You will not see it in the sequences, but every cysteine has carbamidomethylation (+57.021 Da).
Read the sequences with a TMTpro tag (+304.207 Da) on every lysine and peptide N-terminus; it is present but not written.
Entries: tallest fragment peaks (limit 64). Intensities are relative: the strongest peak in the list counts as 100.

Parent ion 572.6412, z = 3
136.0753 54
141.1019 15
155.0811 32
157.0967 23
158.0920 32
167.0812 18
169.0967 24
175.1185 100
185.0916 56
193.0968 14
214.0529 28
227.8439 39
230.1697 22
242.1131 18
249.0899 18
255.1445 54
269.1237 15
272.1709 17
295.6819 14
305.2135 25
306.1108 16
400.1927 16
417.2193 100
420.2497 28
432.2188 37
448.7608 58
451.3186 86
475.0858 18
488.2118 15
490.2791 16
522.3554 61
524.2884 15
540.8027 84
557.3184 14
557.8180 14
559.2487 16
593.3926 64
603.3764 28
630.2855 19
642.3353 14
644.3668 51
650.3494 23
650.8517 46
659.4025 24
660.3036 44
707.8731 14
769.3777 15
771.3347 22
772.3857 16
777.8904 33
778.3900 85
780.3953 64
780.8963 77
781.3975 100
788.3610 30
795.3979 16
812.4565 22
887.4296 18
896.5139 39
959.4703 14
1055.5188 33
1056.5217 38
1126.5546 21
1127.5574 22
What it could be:
1) ERAPAVQGADNQR, 99%
PTMs: only the fixed ones | Error: -1.0 ppm | Explained intensity: 29% | Backbone bonds with an ion: 8 of 12 | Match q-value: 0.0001 | Precursor neutral mass: 1714.902 Da
Assignments: [(158.09, "y1-NH3"), (175.12, "y1"), (295.68, "b2^2"), (305.21, "tag ion"), (400.19, "y3-NH3"), (417.22, "y3"), (557.32, "b8^2"), (557.82, "b8^2 M+1"), (644.37, "b3-NH3"), (650.35, "b10^2"), (660.30, "y6"), (771.33, "y7-NH3"), (788.36, "y7"), (812.46, "b5-NH3"), (887.43, "y8"), (1055.52, "y10"), (1056.52, "y10 M+1"), (1126.55, "y11"), (1127.56, "y11 M+1")]

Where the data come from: The sample under study is from Homo sapiens. Cell pellets lysed in guanidine HCl, reduced, alkylated, LysC/trypsin digested, TMTpro 18-plex labelled and pooled; TiO2 phosphopeptide enrichment with flow-through kept; high-pH reversed-phase fractionation; Orbitrap LC-MS/MS with HCD MS2. Conditions of this sample: method: TMTpro 18-plex, Orbitrap HCD MS2. The sample was digested using trypsin. Precursors were fragmented using HCD.